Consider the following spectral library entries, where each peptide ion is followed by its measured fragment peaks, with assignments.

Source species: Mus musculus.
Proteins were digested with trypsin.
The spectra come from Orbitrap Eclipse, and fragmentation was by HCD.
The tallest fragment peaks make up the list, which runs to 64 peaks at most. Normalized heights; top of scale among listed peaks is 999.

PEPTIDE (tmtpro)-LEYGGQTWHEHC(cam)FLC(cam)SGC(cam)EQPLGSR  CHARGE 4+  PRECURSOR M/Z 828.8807
110.07 <72> = Imm-H
120.08 <110> = Imm-F
136.08 <102> = Imm-Y
159.09 <79> = Imm-W
175.12 <66> = y1
181.60 <51>
181.61 <60>
183.15 <53>
265.16 <77> = y5 2+
267.11 <57> = int HE
290.08 <44> = int C(cam)E
305.09 <56> = int C(cam)SG
319.17 <198> = y3
384.22 <50>
418.30 <111> = b1
432.26 <121> = y4
512.28 <81> = y5-NH3
529.31 <999> = y5
538.94 <70>
547.34 <331> = b2
553.94 <47>
571.28 <156>
592.28 <315>
601.61 <304> = b12 3+
620.30 <49>
639.36 <59> = y6-H2O
640.34 <111> = y6-NH3
641.30 <224>
650.64 <121> = b13 3+
657.37 <285> = y6
674.85 <52>
679.00 <50>
688.33 <49> = b14 3+
688.85 <92> = b9 2+
710.40 <135> = b3
753.37 <252> = b10 2+
767.43 <117> = b4
768.40 <64> = y7-H2O
786.41 <247> = y7
807.90 <175>
821.90 <371> = b11 2+
824.45 <111> = b5
856.41 <144>
887.92 <135>
901.92 <261> = b12 2+
929.94 <63>
946.44 <177> = y8
952.51 <114> = b6
961.45 <123>
975.45 <258> = b13 2+
1003.46 <360> = y9
1018.00 <69>
1031.99 <225> = b14 2+
1035.54 <53> = b7-H2O
1053.55 <114> = b7
1066.50 <68>
1090.49 <448> = y10
1112.01 <62> = b15 2+
1233.51 <54> = y11-NH3
1239.63 <90> = b8
1250.53 <447> = y11
1363.61 <87> = y12
1376.69 <44> = b9
1505.74 <62> = b10
Estimated probability: 99%

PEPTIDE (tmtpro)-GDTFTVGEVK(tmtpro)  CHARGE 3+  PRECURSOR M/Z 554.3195
110.07 <30>
120.08 <195> = Imm-F
136.08 <54>
173.13 <59> = int TV-CO
181.60 <111>
183.11 <37> = int TV-H2O
187.07 <71> = int GE
201.12 <45> = int TV
226.08 <27>
230.17 <66>
231.11 <49>
233.18 <29>
258.14 <31> = int TVG
286.14 <44> = int VGE
305.21 <85> = intact tag
323.23 <26>
340.19 <25>
388.29 <51>
390.71 <33>
395.71 <29>
400.70 <38>
404.28 <67>
404.71 <153>
406.26 <32>
413.72 <101>
434.26 <35>
440.25 <61>
450.32 <34>
451.32 <999> = y1
454.25 <39>
477.26 <148> = b2
550.32 <41> = a3
550.39 <294> = y2
560.30 <52> = b3-H2O
578.31 <402> = b3
594.29 <25>
595.29 <38>
596.29 <39>
614.38 <207>
620.36 <305>
633.35 <26>
663.40 <35>
664.40 <50>
679.43 <89> = y3
685.42 <32>
697.38 <98> = a4
707.37 <31> = b4-H2O
725.38 <378> = b4
733.44 <143>
736.45 <394> = y4
762.36 <44>
782.40 <72>
798.43 <37> = a5
808.42 <460> = b5-H2O
826.43 <357> = b5
835.52 <53> = y5
862.48 <144>
907.48 <33> = b6-H2O
925.49 <45> = b6
947.46 <31>
952.48 <55>
976.53 <27>
982.51 <65> = b7
1111.56 <53> = b8
Estimated probability: 99%

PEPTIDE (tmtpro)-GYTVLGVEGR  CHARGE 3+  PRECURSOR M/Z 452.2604
115.09 <15>
116.07 <14>
136.08 <51> = Imm-Y
157.10 <38> = int GV
158.09 <77> = y1-NH3
171.11 <16> = int LG
172.11 <16>
173.13 <14> = int TV-CO
175.12 <82> = y1
185.06 <14>
185.16 <15>
201.12 <15> = int TV
215.11 <46> = y2-NH3
229.12 <19> = int VE
230.17 <61>
232.14 <211> = y2
233.18 <31>
245.08 <17>
270.18 <20> = int VLG
283.14 <13>
286.14 <17> = int GVE
290.68 <16>
304.67 <54>
305.21 <67> = intact tag
313.19 <14>
326.15 <67>
340.21 <33>
344.16 <52> = y3-NH3
360.26 <34>
361.18 <134> = y3
362.24 <187> = b1
388.25 <62>
424.29 <25>
433.27 <120>
435.30 <24>
443.23 <13> = y4-NH3
460.25 <121> = y4
474.30 <15>
482.24 <20>
497.30 <106> = a2
499.26 <15> = y5-H2O
500.25 <40> = y5-NH3
502.29 <30>
517.27 <999> = y5
518.36 <19>
525.30 <365> = b2
546.36 <79>
582.32 <116>
582.36 <25>
598.35 <119> = a3
608.34 <428> = b3-H2O
613.33 <19> = y6-NH3
625.35 <15>
626.35 <778> = b3
630.36 <540> = y6
653.39 <16>
679.41 <18>
681.39 <33>
697.42 <122> = a4
707.40 <94> = b4-H2O
725.42 <326> = b4
729.43 <58> = y7
774.47 <23>
895.52 <21> = b6
Estimated probability: 99%

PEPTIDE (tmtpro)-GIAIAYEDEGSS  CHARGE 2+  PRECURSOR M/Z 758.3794
136.08 <372> = Imm-Y
145.06 <39> = int GS
157.06 <77>
175.07 <27> = y2-H2O
181.06 <23>
181.60 <29>
181.60 <103>
187.07 <37> = int EG
193.08 <41> = y2
199.07 <15>
207.11 <69> = int AY-CO
214.08 <72>
217.08 <58> = int ED-CO
227.07 <49> = int ED-H2O
230.17 <25>
232.09 <74> = y3-H2O
235.11 <67> = int AY
245.08 <139> = int ED
256.09 <39>
256.17 <16> = int AIA
265.12 <39> = int YE-CO
273.68 <22>
284.09 <19> = int DEG-H2O
286.16 <23>
293.11 <75> = int YE
302.10 <57> = int DEG
305.21 <29> = intact tag
325.11 <42>
330.22 <85>
338.10 <24>
343.13 <33>
356.11 <33>
362.24 <112> = b1
364.15 <20> = int AYE
365.74 <75>
389.13 <28> = int DEGS
394.21 <19>
408.14 <102> = int YED
442.27 <31>
447.33 <81> = a2
451.32 <33>
458.15 <17>
475.32 <264> = b2
476.16 <18> = y5-H2O
479.18 <34> = int AYED
510.26 <25>
518.36 <42> = a3
545.36 <25>
546.36 <844> = b3
631.45 <99> = a4
659.44 <761> = b4
702.48 <31> = a5
729.48 <17>
730.43 <17>
730.48 <999> = b5
762.40 <21>
865.55 <66> = a6
893.54 <169> = b6
994.59 <21> = a7
1022.58 <118> = b7
1123.45 <24>
1137.61 <116> = b8
1266.65 <17> = b9
1369.52 <22>
Estimated probability: 99%

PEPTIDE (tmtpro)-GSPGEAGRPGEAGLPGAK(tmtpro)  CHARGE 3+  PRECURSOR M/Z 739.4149
148.76 <113>
148.77 <122>
175.12 <101>
181.60 <124>
230.17 <235>
233.18 <93>
284.12 <71> = int PGE
305.21 <111> = intact tag
362.24 <116> = b1
393.22 <73>
449.27 <244> = b2
451.32 <179> = y1
508.78 <181> = b8 2+
516.29 <70>
522.36 <92> = y2
579.38 <92> = y3
650.33 <115> = b11 2+
676.43 <683> = y4
685.33 <82>
732.38 <150> = b5
733.41 <87> = precursor-H2O 3+
742.93 <131> = y13 2+
756.91 <134>
770.91 <168> = b14 2+
793.35 <124>
814.37 <188>
884.49 <300> = y16 2+
892.47 <88>
917.57 <99> = y7
929.40 <175>
956.42 <70>
956.51 <151>
992.53 <98>
994.04 <255>
999.52 <233> = b8-NH3
1016.54 <72> = b8
1020.04 <85>
1021.55 <72>
1022.05 <109>
1028.05 <648>
1028.55 <999>
1030.06 <656>
1045.56 <71>
1085.46 <73>
1200.69 <147> = y10
1316.54 <181>
1317.54 <273>
1320.55 <212>
1322.56 <259>
1512.81 <242> = a14
1540.80 <181> = b14
1823.92 <73>
1830.94 <72>
1831.95 <89>
1888.97 <80>
1893.96 <343>
1895.96 <540>
1897.96 <209>
1899.98 <218>
1901.98 <344>
1903.99 <487>
1905.99 <606>
1907.99 <299>
1931.98 <88>
Estimated probability: 99%